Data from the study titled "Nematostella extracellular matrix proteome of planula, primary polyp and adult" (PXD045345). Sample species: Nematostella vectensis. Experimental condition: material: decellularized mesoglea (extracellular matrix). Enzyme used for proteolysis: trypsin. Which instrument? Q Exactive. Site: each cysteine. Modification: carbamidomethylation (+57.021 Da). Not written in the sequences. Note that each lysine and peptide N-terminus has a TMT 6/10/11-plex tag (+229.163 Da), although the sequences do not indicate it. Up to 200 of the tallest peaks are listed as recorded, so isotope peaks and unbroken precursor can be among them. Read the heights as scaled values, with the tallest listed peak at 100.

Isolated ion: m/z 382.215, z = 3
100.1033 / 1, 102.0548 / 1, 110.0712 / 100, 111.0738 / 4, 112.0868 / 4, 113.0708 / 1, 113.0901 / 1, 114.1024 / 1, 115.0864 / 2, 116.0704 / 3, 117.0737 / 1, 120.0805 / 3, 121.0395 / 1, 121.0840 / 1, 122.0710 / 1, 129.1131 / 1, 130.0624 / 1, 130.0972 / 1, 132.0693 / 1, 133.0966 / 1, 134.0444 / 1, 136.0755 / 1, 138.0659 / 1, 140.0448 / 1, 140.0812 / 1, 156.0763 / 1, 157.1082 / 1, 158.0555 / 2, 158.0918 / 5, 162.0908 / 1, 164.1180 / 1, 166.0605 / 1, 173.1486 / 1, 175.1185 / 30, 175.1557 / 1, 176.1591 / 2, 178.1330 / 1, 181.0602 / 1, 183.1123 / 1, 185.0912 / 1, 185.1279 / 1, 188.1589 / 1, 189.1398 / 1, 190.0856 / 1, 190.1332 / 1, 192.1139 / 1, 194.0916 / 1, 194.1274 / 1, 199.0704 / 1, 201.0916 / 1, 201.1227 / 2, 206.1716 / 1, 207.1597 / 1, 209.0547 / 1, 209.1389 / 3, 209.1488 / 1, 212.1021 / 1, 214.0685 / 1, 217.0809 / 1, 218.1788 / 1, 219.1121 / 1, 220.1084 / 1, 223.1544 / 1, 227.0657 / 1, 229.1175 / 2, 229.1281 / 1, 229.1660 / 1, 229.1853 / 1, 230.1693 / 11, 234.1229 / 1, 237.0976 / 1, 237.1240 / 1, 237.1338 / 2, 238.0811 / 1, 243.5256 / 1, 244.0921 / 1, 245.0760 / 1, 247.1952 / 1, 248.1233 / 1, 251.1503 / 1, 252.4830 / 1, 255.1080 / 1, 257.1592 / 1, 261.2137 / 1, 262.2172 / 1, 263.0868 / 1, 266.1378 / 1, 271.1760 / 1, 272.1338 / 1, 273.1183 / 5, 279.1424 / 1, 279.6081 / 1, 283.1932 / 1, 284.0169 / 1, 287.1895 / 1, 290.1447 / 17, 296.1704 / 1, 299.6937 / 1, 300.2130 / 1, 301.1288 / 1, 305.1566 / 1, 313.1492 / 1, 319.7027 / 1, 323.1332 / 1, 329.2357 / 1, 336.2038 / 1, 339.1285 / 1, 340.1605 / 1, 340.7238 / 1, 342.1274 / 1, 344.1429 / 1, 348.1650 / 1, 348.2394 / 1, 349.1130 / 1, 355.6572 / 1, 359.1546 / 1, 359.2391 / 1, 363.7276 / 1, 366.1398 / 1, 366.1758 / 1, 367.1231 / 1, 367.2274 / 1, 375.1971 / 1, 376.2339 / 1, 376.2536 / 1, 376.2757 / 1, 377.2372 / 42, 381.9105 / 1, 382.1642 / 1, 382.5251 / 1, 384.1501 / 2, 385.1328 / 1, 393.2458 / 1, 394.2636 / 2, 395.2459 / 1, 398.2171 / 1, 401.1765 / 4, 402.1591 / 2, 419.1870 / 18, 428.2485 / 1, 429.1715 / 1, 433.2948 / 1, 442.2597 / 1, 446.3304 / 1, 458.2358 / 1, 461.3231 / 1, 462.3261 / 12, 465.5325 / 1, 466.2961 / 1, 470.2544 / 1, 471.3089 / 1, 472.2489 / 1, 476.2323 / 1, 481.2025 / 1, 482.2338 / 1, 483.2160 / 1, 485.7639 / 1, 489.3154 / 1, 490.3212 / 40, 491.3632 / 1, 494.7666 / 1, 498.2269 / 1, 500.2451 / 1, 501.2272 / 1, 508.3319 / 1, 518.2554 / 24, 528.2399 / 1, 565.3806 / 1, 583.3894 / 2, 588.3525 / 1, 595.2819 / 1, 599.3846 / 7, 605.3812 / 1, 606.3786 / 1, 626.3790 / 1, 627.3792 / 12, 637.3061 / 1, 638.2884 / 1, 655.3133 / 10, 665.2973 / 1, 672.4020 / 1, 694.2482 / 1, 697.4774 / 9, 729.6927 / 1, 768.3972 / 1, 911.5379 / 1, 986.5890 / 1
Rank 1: FIHVEDR 0.99
Elemental formula: C49[13C]4H82N13[15N]O14
Theoretical neutral mass: 1143.6239 Da
Matched intensity: 86%
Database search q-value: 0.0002
Species: Nematostella vectensis
Neutral mass: 1143.623 Da
Stretches of unproven order: none
Labelled peaks:
110.0712 immonium H
377.2372 b1
490.3212 b2
175.1185 y1
518.2554 y4
419.1870 y3
290.1447 y2
627.3792 b3
462.3261 a2
230.1693 tag ion
655.3133 y5
599.3846 a3
158.0918 y1-NH3
273.1183 y2-NH3
111.0738 immonium H iso1
401.1765 y3-H2O
112.0868 immonium R-NH3
209.1389 internal-HV-CO
120.0805 immonium F
237.1338 internal-HV
201.1227 internal-VE-CO
229.1175 internal-VE
402.1591 y3-NH3
768.3972 y6
227.0657 internal-ED-H2O
501.2272 y4-NH3
245.0760 internal-ED
344.1429 internal-VED
251.1503 internal-IH
157.1082 y1-H2O
102.0548 immonium E
481.2025 internal-HVED
363.7276 b4^2
500.2451 y4-H2O
428.2485 b5^2
348.1650 internal-HVE-H2O
223.1544 internal-IH-CO
129.1131 immonium R
272.1338 y2-H2O
638.2884 y5-NH3
485.7639 b6^2
217.0809 internal-ED-CO
366.1758 internal-HVE
113.0901 immonium R-NH3 iso1
637.3061 y5-H2O
121.0840 immonium F iso1
201.0916 y3-H2O^2